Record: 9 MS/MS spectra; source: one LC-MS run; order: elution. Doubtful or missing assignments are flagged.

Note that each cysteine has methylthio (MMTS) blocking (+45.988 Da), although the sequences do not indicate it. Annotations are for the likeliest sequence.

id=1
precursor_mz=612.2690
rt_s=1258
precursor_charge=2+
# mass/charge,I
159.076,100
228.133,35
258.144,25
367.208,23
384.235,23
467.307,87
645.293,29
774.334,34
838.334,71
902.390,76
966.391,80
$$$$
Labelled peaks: 838.334: y7, 966.391: y8 +Q, 159.076: b2 +SA, 258.144: b3 +V, 902.390: b9, 645.293: y6-CH4SO, 774.334: y7-CH4SO, 228.133: VQ internal
Call: SAVQENGDTM[+15.9949]R - 0.90
Mods: oxidation on M10
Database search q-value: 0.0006
Taxon: Saccharomyces cerevisiae

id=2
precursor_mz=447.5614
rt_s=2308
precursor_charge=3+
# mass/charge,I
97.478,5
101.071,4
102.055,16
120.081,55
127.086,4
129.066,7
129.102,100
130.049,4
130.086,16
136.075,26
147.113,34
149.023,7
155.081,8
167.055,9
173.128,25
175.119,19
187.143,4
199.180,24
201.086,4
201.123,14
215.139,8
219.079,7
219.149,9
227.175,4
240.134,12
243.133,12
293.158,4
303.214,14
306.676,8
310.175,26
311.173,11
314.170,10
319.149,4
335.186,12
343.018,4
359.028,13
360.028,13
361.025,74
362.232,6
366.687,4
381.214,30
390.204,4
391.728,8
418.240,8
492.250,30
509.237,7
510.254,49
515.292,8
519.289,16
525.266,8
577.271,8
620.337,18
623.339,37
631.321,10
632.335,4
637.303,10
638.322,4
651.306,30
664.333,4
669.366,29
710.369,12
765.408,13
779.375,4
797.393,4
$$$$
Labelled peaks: 147.113: y1 +K, 310.175: y2 +Y, 381.214: y3 +A, 510.254: y4 +E, 623.339: y5 +L, 710.369: y6 +S, 797.393: y7 +S, 129.102: y1-H2O, 130.086: y1-NH3, 390.204: y7-H2O++, 240.134: b2-H2O, 311.173: b3-H2O, 102.055: a1, 314.170: LEA internal, 136.075: imm Y
Call: EKATNSSLEAYK - 0.99
Mods: none
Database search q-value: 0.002
Taxon: Saccharomyces cerevisiae

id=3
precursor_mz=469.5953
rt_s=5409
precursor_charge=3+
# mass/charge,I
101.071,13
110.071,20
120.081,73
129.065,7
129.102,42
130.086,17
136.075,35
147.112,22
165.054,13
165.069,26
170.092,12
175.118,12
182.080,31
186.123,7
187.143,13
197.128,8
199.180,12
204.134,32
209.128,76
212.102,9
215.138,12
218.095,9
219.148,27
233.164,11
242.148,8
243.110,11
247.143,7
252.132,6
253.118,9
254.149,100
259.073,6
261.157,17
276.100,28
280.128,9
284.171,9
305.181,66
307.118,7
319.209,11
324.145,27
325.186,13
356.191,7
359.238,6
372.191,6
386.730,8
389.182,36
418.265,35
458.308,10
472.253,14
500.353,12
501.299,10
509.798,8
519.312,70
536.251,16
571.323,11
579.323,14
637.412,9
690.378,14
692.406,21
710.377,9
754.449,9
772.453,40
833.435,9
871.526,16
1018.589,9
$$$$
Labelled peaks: 147.112: y1 +K, 284.171: y2 +H, 1018.589: y9, 509.798: y9++, 389.182: b4, 129.102: y1-H2O, 130.086: y1-NH3, 110.071: imm H
Call: MSLGLAHSIGRHK - 0.30; or MVSKKNTAEISAK - 0.25; or none of these - 0.45

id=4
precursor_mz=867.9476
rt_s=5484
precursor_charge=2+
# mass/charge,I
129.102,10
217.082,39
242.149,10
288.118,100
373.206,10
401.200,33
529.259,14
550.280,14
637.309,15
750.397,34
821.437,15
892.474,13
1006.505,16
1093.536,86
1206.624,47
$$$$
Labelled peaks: 550.280: y5, 637.309: y6 +S, 750.397: y7 +L, 821.437: y8 +A, 892.474: y9 +A, 1006.505: y10 +N, 1093.536: y11 +S, 1206.624: y12 +I, 217.082: b2 +TD, 288.118: b3 +A, 401.200: b4 +L, 529.259: b5 +Q, 129.102: y1-H2O, 373.206: a4, 242.149: LQ internal
Call: TDALQISNAALSSSTQK - 0.99
Mods: none
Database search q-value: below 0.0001
Taxon: Saccharomyces cerevisiae

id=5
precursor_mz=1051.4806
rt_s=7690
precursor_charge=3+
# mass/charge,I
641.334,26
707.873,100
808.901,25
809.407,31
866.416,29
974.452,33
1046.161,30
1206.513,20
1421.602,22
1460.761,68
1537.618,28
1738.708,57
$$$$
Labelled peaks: 707.873: y11++, 808.901: y13++ +SD, 866.416: y14++ +D, 974.452: y16++ +TD, 1421.602: b13, 1738.708: b16 +DSD, 809.407: y13++ M+1
Call: SALDEVFGRDDTDDSDIYQYSSQTLRR - 0.60; or none of these - 0.40

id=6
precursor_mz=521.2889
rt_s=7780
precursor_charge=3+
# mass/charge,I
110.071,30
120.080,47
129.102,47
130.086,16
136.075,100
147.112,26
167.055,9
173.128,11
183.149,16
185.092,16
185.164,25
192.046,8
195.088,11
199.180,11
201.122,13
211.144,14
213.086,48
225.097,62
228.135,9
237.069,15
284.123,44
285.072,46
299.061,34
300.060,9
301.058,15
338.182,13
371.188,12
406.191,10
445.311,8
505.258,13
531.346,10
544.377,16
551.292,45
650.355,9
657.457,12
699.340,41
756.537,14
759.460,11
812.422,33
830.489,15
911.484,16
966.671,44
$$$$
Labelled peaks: 147.112: y1 +K, 445.311: y4 +GLK, 544.377: y5 +V, 657.457: y6 +L, 756.537: y7 +V, 966.671: y9 +PI, 129.102: y1-H2O, 130.086: y1-NH3, 285.072: a2, 284.123: PDA internal, 136.075: imm Y
Call: YCPDAPIVLVGLKK - 0.90
Mods: only the fixed ones
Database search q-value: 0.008
Taxon: Saccharomyces cerevisiae

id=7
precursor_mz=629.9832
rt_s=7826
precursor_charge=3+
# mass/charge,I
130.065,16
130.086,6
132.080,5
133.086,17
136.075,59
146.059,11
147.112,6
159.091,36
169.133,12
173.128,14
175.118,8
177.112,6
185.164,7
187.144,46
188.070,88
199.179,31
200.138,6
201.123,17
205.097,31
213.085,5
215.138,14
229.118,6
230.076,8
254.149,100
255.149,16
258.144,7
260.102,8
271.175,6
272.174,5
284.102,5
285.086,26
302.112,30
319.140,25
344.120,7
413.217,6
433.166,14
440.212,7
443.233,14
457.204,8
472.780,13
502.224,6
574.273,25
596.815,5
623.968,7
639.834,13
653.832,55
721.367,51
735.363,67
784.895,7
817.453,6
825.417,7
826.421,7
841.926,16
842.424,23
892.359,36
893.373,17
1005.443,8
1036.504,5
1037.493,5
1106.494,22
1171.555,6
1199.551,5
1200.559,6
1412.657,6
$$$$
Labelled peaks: 147.112: y1 +K, 433.166: y3 +HC, 892.359: y8, 1005.443: y9 +I, 1106.494: y10 +T, 130.086: y1-NH3, 199.179: a2, 623.968: precursor-H2O+++
Call: IINDNLVTIGSSLDHCK - 0.75; or none of these - 0.25

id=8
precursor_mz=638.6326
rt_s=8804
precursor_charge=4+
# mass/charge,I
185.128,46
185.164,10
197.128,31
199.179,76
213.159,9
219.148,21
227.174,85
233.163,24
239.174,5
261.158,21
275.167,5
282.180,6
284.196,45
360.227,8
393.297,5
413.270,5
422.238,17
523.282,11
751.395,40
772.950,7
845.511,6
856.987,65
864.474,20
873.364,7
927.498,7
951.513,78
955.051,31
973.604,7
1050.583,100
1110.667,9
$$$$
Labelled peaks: 845.511: y7, 973.604: y8 +K, 1110.667: y9 +H, 772.950: y13++, 856.987: y15++ +PA, 955.051: y17++ +PV, 185.128: b2 +AL, 284.196: b3 +V, 282.180: PAL internal, 360.227: VLF internal
Call: ALVLFVPVPALSAYHKVQTKLTR - 0.90
Mods: none
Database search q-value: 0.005
Taxon: Saccharomyces cerevisiae

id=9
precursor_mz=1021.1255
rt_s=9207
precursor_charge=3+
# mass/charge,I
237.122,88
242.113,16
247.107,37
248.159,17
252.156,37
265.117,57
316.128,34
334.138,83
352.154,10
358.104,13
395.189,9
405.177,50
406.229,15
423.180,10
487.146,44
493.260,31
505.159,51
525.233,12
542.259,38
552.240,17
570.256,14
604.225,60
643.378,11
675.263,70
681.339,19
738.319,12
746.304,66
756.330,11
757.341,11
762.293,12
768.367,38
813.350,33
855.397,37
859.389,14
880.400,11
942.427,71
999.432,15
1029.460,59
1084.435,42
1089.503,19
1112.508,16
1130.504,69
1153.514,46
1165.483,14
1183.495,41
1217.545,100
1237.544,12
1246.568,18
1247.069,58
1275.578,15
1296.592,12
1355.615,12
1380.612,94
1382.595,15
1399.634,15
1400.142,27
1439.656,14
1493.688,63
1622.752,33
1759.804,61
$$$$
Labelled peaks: 248.159: y2 +TK, 406.229: y4 +SA, 493.260: y5 +S, 681.339: y7 +TS, 768.367: y8 +S, 855.397: y9 +S, 942.427: y10 +S, 1029.460: y11 +S, 1130.504: y12 +T, 1217.545: y13 +S, 1380.612: y14 +Y, 1493.688: y15 +L, 1622.752: y16 +E, 1759.804: y17 +H, 880.400: y17++, 1153.514: y22++, 1246.568: y23++ +W, 1355.615: y25++ +AF, 265.117: b2 +YT, 352.154: b3 +S, 423.180: b4 +A, 570.256: b5 +F, 756.330: b6 +W, 813.350: b7 +G, 1439.656: b12, 1112.508: y12-H2O, 1237.544: y23-H2O++, 247.107: b2-H2O, 334.138: b3-H2O, 405.177: b4-H2O, 552.240: b5-H2O, 738.319: b6-H2O, 237.122: a2, 395.189: a4, 542.259: a5
Call: YTSAFWGENFVHELYSTSSSSTSSSATK - 0.99
Mods: none
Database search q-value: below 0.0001
Taxon: Saccharomyces cerevisiae

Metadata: Taxonomy: Saccharomyces cerevisiae. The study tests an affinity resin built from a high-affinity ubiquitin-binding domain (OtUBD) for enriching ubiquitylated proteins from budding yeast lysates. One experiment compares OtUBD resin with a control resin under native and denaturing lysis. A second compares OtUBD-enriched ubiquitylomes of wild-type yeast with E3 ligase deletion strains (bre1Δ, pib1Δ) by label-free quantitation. Recorded for this sample: material: whole cell lysate, affinity pulldown eluate; medium: YPD; time: mid-exponential phase. Digestion enzyme: trypsin. Measurements were performed with Q Exactive as the instrument.